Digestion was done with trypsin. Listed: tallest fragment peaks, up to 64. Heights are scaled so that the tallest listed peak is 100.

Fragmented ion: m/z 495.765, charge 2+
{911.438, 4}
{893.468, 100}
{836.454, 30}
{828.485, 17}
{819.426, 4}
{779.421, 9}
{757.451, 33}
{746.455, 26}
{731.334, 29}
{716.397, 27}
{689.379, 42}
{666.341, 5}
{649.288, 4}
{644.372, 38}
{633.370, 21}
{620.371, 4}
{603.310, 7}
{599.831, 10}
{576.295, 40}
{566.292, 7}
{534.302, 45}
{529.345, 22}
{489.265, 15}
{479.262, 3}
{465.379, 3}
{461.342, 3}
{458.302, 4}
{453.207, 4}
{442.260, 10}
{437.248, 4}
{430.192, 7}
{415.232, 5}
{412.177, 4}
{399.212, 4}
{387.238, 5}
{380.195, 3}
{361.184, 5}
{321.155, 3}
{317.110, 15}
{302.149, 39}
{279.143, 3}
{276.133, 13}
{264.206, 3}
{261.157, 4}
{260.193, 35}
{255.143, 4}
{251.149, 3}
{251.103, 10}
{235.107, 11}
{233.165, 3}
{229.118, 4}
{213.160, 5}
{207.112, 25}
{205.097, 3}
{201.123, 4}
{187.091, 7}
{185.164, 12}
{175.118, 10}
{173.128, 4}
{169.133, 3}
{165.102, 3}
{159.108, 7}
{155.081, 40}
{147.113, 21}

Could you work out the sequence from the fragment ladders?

Precursor record: m/z 495.765 | charge 2+ | neutral mass 989.515 Da.

We read the y series from the C-terminus, starting from water plus a proton (19.018):
y1 147.113: +128.095 = K
y2 260.193: +113.080 = L/I
y4 489.265: +229.072 = a gap that fits D + N (order open)
y5 576.295: +87.030 = S
y6 689.379: +113.084 = L/I
y7 836.454: +147.075 = F
y8 893.468: +57.014 = G
Difference between MH+ and the last y ion: 97.05 = P

The b ladder begins at 1.007 (a proton) and is read from the N-terminus:
b2 155.081: +154.074 = a gap that fits G + P (order open)
b3 302.149: +147.068 = F
b4 415.232: +113.083 = L/I
b? 731.334: +316.102 = residues left unassigned
Interval from the last b ion to the full peptide (MH+ less H2O): 241.18 = a gap that fits K + L/I (order open)

Combined: PGFLS[229.072]LK. These steps give only the mass of each gap. Mass does not tell L from I, so L stands for either.

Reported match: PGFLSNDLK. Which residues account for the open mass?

ND accounts for the 229.072 gap (calc. 229.070).
Calculated mass 989.518 Da; observed 989.515 Da.

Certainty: 0.99
Explained peaks: 893.468 -> y8 | 689.379 -> y6 | 576.295 -> y5 | 155.081 -> b2 | 302.149 -> b3 | 260.193 -> y2 | 836.454 -> y7 | 731.334 -> b7 | 147.113 -> y1 | 317.110 -> internal-SND | 489.265 -> y4 | 430.192 -> internal-LSND | 415.232 -> b4 | 387.238 -> a4 | 173.128 -> internal-LS-CO | 201.123 -> internal-LS | 261.157 -> internal-FL | 229.118 -> internal-DL | 819.426 -> y7-NH3 | 233.165 -> internal-FL-CO | 205.097 -> internal-GF